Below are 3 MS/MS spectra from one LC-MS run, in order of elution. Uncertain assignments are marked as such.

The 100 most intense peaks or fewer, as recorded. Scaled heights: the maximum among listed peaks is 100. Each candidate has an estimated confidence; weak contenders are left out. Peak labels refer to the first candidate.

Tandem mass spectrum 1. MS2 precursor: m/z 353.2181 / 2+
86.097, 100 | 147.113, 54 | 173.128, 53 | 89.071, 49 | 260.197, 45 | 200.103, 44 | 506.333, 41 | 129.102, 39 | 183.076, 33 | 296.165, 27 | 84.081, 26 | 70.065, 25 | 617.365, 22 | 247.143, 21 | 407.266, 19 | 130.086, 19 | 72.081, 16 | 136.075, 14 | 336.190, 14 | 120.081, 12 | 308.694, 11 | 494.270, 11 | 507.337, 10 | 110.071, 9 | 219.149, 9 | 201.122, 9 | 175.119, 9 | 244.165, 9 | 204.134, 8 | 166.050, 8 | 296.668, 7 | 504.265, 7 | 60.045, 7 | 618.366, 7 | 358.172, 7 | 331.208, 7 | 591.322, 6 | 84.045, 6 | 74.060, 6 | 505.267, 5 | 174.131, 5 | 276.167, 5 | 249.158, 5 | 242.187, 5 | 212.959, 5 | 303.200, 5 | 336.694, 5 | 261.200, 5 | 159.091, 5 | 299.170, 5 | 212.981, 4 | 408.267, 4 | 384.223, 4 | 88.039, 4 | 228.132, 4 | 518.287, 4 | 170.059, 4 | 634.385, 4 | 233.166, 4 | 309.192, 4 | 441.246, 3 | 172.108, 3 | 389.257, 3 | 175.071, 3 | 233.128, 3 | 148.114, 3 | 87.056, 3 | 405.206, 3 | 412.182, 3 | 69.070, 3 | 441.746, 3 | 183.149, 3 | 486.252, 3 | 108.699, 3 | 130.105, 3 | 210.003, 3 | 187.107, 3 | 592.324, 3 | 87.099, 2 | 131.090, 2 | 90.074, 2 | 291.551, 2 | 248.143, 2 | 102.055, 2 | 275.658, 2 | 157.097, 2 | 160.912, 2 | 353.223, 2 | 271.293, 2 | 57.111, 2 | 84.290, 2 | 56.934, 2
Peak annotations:
147.113 → y1 +K
260.197 → y2 +L
407.266 → y3 +F
157.097 → b2 +GV
228.132 → b3 +A
299.170 → b4 +A
130.086 → y1-NH3
242.187 → y2-H2O
389.257 → y3-H2O
129.102 → a2
72.081 → immonium V
84.081 → immonium K-NH3
86.097 → immonium L/I
120.081 → immonium F
87.099 → immonium L/I isotope
130.105 → a2 isotope
131.090 → y1-NH3 isotope
148.114 → y1 isotope
261.200 → y2 isotope
408.267 → y3 isotope
Top hit: GVAAFLK
Est. probability: 40%
Other contenders: other (60%)

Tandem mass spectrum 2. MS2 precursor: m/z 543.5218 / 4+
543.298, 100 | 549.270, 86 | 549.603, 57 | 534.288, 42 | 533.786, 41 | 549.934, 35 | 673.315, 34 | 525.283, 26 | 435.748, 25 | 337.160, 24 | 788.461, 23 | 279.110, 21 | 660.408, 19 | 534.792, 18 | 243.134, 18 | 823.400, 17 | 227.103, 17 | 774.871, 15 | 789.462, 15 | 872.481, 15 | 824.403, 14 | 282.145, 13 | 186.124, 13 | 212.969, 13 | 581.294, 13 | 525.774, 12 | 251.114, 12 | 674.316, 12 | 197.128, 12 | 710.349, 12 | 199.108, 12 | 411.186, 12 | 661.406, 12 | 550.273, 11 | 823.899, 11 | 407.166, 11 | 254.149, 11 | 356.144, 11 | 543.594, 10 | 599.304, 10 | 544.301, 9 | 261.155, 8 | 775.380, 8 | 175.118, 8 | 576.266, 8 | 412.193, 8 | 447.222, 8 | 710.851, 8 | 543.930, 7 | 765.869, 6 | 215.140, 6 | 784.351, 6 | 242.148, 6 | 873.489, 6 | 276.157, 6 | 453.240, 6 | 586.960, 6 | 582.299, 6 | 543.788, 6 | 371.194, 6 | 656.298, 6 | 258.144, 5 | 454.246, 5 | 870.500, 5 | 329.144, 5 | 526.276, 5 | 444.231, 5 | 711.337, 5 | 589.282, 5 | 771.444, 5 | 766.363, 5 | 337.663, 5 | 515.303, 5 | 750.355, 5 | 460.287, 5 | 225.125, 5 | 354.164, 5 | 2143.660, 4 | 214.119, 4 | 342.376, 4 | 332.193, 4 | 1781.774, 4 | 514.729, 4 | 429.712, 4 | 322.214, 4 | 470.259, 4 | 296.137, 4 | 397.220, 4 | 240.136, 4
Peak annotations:
276.157 → y2 +EK
710.349 → y13++
823.400 → b8
525.283 → b10++ +LL
774.871 → b15++
258.144 → y2-H2O
581.294 → b11-NH3++
765.869 → b15-H2O++
710.851 → y13++ isotope
824.403 → b8 isotope
Top hit: RPGPSQEALLEEGSPTM(ox)VEK
Est. probability: 25%
Other contenders: other (75%)

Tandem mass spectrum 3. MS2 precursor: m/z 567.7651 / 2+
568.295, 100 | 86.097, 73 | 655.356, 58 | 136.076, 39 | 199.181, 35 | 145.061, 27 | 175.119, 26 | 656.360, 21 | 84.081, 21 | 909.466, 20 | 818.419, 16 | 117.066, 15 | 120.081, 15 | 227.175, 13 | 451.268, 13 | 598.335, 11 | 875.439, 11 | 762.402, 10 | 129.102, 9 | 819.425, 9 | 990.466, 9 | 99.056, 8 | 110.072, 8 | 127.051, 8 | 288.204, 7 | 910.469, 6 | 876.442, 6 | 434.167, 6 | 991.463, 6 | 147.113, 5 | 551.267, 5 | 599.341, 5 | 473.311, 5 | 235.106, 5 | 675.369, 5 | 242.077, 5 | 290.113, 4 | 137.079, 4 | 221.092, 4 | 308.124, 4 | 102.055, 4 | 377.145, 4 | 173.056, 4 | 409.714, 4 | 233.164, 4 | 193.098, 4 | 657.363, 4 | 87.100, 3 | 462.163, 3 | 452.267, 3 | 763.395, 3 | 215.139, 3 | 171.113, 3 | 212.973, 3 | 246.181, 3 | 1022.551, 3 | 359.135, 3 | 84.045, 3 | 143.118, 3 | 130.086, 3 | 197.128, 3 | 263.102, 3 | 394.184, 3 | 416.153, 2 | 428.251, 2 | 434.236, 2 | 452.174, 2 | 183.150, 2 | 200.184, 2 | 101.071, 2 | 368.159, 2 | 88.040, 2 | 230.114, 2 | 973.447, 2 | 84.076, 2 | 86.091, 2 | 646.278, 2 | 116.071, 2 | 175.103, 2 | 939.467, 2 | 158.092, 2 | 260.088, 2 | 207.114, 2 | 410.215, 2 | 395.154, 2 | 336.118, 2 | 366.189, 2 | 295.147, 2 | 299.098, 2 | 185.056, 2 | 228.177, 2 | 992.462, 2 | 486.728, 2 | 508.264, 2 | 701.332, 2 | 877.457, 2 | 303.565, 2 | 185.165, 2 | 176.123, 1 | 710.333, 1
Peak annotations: no ion series assigned
Top hit: unidentified

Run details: The biological material was derived from Bos taurus. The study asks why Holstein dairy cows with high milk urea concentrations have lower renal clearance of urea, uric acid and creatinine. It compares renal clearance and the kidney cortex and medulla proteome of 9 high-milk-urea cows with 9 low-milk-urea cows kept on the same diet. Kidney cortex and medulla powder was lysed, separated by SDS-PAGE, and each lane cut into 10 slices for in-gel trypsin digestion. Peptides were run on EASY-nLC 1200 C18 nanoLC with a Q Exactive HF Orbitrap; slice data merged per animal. The sample: strain: German Holstein; material: kidney cortex and medulla; medium: total mixed ration, 15% crude protein. The protein sample was treated with trypsin for digestion. For these measurements the instrument was Q Exactive HF.